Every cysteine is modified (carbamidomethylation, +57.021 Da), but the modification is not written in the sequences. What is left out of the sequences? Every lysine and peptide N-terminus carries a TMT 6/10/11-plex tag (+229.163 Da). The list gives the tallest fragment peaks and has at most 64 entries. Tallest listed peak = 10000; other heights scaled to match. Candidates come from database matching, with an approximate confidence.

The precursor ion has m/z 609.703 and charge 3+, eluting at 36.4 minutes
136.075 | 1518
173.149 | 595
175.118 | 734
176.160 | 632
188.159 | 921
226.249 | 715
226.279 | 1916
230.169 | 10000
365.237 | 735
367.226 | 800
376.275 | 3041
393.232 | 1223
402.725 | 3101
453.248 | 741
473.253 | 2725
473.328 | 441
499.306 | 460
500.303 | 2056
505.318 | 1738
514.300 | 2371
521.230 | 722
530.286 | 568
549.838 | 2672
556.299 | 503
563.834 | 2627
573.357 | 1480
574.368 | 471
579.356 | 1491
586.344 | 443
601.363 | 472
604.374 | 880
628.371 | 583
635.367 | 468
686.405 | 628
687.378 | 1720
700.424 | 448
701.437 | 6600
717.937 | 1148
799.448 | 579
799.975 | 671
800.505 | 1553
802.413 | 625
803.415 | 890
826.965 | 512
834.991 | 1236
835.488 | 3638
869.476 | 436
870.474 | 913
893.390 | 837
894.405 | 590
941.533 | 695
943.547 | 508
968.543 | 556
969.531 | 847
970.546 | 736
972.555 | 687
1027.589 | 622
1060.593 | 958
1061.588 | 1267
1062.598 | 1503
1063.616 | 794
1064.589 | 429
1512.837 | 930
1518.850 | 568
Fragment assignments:
- 136.075: Imm-Y
- 230.169: tag ion
- 365.237: a1
- 376.275: y1
- 393.232: b1
- 505.318: y2
- 514.300: b4++
- 556.299: b2
- 563.834: b5++
- 635.367: int. YNK
- 701.437: y4
- 717.937: y8++
- 800.505: y5
- 1027.589: b4
Rank 1: YYNKVPVEK
Assignment confidence: 99%
Other candidates: none in contention
Modified residues: only the fixed ones
Theoretical neutral mass: 1826.0911 Da
Backbone bonds with an ion: 6 of 8
Species: Homo sapiens
Residues the ladder does not order: N3-K4, P6-V7

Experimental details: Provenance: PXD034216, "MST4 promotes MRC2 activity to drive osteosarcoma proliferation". The sample comes from Homo sapiens. Sample details: strain: SaOS-2; material: osteosarcoma cells; tmt mix: MST4 overexpression and empty vector control, three replicates each. Enzyme used for proteolysis: trypsin. The peptide ions were fragmented by HCD; the mass spectrometer was Orbitrap Fusion.